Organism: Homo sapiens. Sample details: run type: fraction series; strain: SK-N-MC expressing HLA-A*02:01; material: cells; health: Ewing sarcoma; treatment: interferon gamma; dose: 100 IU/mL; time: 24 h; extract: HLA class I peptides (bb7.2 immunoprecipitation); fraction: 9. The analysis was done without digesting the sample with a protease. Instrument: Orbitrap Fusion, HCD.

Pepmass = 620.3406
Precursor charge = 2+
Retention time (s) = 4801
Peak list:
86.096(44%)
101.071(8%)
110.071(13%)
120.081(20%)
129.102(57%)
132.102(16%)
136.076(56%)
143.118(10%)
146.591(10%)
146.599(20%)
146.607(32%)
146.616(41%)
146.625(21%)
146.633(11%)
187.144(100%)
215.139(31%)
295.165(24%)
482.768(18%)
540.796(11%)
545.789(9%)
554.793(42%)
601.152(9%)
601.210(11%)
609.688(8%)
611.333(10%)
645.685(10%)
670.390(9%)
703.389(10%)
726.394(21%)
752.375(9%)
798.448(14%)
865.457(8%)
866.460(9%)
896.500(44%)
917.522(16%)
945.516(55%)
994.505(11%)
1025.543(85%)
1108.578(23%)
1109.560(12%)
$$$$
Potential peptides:
- TLEGIRQFYI, probability 99%
Mods: none
Molecular formula: C58H90N14O16
Share of listed intensity explained: 65%
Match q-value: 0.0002
Protein match: Eukaryotic initiation factor 4A-I (EIF4A1, P60842)
Organism: Homo sapiens
Precursor neutral mass: 1238.667 Da
Residues the ladder does not order: T1-L2, G4-I5
Fragment annotation: 132.102 = y1, 295.165 = y2, 726.394 = y5, 896.500 = y7, 1025.543 = y8, 215.139 = b2, 670.390 = b6, 798.448 = b7, 945.516 = b8, 1108.578 = b9, 554.793 = b9^2, 545.789 = b9-H2O^2, 187.144 = a2, 917.522 = a8, 611.333 = prec-H2O^2, 86.096 = imm L/I, 101.071 = imm Q, 120.081 = imm F, 136.076 = imm Y